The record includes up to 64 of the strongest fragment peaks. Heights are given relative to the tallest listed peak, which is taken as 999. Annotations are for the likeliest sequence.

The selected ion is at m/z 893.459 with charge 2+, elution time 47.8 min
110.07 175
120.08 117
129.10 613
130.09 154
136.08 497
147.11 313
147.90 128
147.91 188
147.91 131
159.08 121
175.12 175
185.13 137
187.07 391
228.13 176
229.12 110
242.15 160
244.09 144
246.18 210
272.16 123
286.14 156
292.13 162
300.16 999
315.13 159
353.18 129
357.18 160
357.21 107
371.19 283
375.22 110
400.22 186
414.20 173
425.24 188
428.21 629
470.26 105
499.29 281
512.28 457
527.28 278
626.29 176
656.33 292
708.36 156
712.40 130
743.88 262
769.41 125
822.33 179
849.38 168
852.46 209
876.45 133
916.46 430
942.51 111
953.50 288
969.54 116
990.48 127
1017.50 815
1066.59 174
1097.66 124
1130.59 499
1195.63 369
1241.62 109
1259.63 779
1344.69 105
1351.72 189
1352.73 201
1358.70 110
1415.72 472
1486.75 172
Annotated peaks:
147.11 y1 +K
246.18 y2 +V
375.22 y3 +E
512.28 y4 +H
712.40 y6 +TV
916.46 y8 +GM[Oxidation]
1017.50 y9 +T
1130.59 y10 +I
1259.63 y11 +E
1358.70 y12 +V
1415.72 y13 +G
708.36 y13++
1486.75 y14 +A
743.88 y14++
187.07 b2 +DA
300.16 b3 +L
371.19 b4 +A
428.21 b5 +G
527.28 b6 +V
656.33 b7 +E
769.41 b8 +I
129.10 y1-H2O
130.09 y1-NH3
357.21 y3-H2O
852.46 y8-CH4SO
953.50 y9-CH4SO
1066.59 y10-CH4SO
1195.63 y11-CH4SO
1241.62 y11-H2O
1351.72 y13-CH4SO
353.18 b4-H2O
159.08 a2
272.16 a3
400.22 a5
499.29 a6
185.13 internal AL
228.13 internal AGV
229.12 internal VE
242.15 internal LAG
286.14 internal GVE
357.18 internal AGVE
110.07 H immonium
1352.73 y13-CH4SO isotope
First choice: DALAGVEITGM[Oxidation]TVHEVK, probability 99%
PTMs: oxidation on M11; Chemical formula: C76H128N20O27S; Matched intensity: 78%; Protein match: Nitrogen regulatory protein P-II (SMUL_0172, A0AA86AJ22); Position in protein: 18-34; Protein's organism: Sulfurospirillum multivorans; Order not shown by the fragments: D1-A2, G10-M11, T12-V13

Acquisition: Organisms in this study: Sulfurospirillum multivorans and Sulfurospirillum cavolei NBRC 109482. Conditions of this sample: material: cells; extract: crude extract, short SDS gel cleanup. Proteolysis was carried out with trypsin. Run on Orbitrap Fusion, fragmented with HCD.